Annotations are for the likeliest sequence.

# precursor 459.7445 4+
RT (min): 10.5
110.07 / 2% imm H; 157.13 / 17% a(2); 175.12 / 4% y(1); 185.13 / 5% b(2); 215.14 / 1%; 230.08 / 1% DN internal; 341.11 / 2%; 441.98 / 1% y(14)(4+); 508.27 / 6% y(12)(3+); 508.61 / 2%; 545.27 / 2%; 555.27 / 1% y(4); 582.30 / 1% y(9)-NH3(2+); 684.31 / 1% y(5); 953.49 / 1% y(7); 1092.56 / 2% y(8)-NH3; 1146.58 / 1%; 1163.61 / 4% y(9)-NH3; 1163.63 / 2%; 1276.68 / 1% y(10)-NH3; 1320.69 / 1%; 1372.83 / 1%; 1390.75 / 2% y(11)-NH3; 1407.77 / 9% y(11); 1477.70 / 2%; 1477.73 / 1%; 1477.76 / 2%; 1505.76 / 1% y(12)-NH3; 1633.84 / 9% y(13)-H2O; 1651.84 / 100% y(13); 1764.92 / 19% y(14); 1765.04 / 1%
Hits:
1. ALEDNLARIRENHER - almost certain, 99%
Mods: none | Monoisotopic mass: 1834.9398 Da | Backbone bonds with an ion: 8 of 14 | Order taken from the database: N5-R8, I9-R10, N12-E14

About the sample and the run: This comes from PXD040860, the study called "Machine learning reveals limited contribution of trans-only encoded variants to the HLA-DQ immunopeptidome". Organism(s): Homo sapiens. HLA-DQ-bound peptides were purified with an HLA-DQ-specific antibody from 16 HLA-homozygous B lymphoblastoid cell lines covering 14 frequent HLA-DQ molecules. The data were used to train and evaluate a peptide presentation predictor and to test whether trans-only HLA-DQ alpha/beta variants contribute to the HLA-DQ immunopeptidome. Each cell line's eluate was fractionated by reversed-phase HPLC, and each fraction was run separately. Proteolytic digestion was not part of the sample preparation. Spectra were acquired on TripleTOF 5600.